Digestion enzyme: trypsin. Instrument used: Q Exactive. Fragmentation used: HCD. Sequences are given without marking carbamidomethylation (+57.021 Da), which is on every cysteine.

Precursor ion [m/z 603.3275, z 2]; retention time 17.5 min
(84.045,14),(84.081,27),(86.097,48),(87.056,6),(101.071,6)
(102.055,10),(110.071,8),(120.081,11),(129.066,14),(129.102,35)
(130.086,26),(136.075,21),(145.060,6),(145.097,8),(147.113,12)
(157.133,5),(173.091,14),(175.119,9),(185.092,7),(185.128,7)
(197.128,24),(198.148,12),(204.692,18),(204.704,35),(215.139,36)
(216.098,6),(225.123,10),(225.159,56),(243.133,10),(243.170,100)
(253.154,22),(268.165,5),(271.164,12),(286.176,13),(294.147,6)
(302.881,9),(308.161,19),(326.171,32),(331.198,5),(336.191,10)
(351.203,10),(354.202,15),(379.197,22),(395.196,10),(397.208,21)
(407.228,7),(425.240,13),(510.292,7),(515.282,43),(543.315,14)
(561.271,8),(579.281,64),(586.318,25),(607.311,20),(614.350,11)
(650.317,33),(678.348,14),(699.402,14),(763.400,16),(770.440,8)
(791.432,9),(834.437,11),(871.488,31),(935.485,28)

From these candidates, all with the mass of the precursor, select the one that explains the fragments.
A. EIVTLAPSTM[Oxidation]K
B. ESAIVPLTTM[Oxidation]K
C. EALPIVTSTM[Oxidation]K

Answer: A (EIVTLAPSTM[Oxidation]K).

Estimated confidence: confident, 98%
Matched peaks:
- 147.113: y1
- 294.147: y2
- 395.196: y3
- 579.281: y5
- 650.317: y6
- 763.400: y7
- 243.133: b2
- 129.102: y1-18
- 130.086: y1-17
- 331.198: y3-64
- 515.282: y5-64
- 561.271: y5-18
- 586.318: y6-64
- 699.402: y7-64
- 225.123: b2-18
- 425.240: b4-18
- 102.055: a1
- 215.139: a2
- 268.165: TLA-18 internal
- 286.176: TLA internal
- 84.045: immonium E-18
- 84.081: immonium K-17
- 86.097: immonium L/I